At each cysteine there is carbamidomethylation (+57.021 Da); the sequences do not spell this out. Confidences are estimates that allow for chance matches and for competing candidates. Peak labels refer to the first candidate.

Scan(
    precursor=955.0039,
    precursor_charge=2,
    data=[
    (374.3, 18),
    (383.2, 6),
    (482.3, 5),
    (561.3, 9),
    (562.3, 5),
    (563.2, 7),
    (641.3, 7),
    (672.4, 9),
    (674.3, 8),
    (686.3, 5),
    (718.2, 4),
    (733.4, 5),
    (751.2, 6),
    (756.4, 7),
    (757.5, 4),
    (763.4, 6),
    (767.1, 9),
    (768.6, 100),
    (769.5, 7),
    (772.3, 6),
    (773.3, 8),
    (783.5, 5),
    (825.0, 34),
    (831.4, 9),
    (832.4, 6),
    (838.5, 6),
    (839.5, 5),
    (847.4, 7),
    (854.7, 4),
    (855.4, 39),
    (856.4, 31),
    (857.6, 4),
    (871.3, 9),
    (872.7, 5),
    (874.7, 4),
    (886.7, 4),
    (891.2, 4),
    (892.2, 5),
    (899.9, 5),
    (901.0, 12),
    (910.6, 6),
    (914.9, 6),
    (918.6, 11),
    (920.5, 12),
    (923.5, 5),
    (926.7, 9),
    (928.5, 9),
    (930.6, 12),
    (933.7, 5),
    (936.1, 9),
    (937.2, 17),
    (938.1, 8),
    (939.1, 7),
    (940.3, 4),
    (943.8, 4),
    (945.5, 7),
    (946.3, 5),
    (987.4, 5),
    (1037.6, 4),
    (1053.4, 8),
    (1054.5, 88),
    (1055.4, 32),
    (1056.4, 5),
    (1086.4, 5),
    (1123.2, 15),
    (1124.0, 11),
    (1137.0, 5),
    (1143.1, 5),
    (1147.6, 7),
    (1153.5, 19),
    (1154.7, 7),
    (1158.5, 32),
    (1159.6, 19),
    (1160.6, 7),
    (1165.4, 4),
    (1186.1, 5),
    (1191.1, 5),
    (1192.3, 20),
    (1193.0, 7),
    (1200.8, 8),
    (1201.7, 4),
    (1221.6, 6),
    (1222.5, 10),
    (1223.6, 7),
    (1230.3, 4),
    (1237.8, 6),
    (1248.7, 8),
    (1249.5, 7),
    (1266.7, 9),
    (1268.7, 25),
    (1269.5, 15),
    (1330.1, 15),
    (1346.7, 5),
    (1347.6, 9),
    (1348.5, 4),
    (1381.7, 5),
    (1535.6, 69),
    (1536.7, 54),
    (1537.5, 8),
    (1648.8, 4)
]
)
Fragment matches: y6 672.4; y10 1054.5; y11 +V 1153.5; y12 +D 1268.7; y13 +L 1381.7; y15 +PG 1535.6; y15^2+ 768.6; y16 +L 1648.8; y16^2+ 825.0; b3 +M[+15.9949]IL 374.3; b6 +PGL 641.3; b7 +D 756.4; b8 +V 855.4; y10-NH3 1037.6; b7 iso1 757.5; y10 iso1 1055.4; y11 iso1 1154.7; y12 iso1 1269.5; y15 iso1 1536.7
Top hit: M[+15.9949]ILPGLDVPTPSPEEVAK
Est. probability: 0.90
Mods: oxidation on M1
Mass error: +1.0 ppm
Cleavages seen: 7 of 17
Protein's organism: Ceratopteris richardii
Residues the ladder does not order: M1-I2, P4-G5, P9-S12, P13-K18

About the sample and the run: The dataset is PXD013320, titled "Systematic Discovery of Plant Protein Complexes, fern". The biological source of the sample is Ceratopteris richardii. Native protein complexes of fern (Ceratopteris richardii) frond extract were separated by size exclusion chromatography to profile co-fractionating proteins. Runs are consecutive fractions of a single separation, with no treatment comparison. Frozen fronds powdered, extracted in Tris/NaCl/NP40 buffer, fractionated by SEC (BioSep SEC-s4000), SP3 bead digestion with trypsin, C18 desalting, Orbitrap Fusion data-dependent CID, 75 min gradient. Recorded for this sample: run type: fraction series; material: frond extract; extract: native extract, size exclusion chromatography. For digestion, trypsin was used. The experiment used Orbitrap Fusion as its mass spectrometer. Expect fragment mass errors of up to 0.5 m/z.